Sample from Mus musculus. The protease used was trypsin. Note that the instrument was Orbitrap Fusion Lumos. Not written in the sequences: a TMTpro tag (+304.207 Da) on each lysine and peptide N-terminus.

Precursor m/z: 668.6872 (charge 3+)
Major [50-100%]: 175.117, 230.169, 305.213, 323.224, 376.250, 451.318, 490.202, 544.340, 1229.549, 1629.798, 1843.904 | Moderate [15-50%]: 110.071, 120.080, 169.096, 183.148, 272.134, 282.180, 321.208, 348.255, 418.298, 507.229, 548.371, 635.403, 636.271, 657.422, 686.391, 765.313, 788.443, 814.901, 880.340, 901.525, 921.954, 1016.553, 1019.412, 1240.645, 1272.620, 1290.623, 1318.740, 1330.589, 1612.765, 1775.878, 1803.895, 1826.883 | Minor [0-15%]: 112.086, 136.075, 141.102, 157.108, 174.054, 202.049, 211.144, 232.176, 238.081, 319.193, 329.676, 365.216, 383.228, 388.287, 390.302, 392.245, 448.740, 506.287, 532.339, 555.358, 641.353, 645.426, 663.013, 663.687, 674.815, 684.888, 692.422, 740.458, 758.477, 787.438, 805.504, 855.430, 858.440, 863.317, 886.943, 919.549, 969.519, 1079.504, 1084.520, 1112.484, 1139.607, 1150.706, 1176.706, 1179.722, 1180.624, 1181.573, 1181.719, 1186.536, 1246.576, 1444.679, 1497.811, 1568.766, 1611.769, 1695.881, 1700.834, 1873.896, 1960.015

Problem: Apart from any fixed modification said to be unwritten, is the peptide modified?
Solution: Yes. Present: dioxidation on W12.

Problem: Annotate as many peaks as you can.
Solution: 175.117 is y1 +R, 507.229 is y3 +W[Dioxidation]N, 636.271 is y4 +E, 765.313 is y5 +E, 880.340 is y6 +D, 1246.576 is y9 +PIR, 814.901 is y13++, 376.250 is b1 +A, 544.340 is b3 +PA, 657.422 is b4 +L, 758.477 is b5 +T, 684.888 is b10++, 1497.811 is b11 +E, 858.440 is b12++ +W[Dioxidation], 157.108 is y1-H2O, 272.134 is y2-NH3, 490.202 is y3-NH3, 863.317 is y6-NH3, 1019.412 is y7-NH3, 1229.549 is y9-NH3, 1330.589 is y10-NH3, 1611.769 is y13-NH3, 740.458 is b5-H2O, 348.255 is a1, 663.013 is parent-NH3+++, 282.180 is internal PAL, 383.228 is internal PALT, 112.086 is imm R-NH3, 305.213 is cleaved tag, 1612.765 is y13-NH3 M+1

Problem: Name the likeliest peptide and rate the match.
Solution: APALTPIRDEEW[Dioxidation]NR - probable, 90%

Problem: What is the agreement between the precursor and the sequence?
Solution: The m/z should be 668.6872 in theory, so the error is 0.0 ppm.

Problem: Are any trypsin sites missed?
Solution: The enzyme failed to cut after R8, giving a count of 1.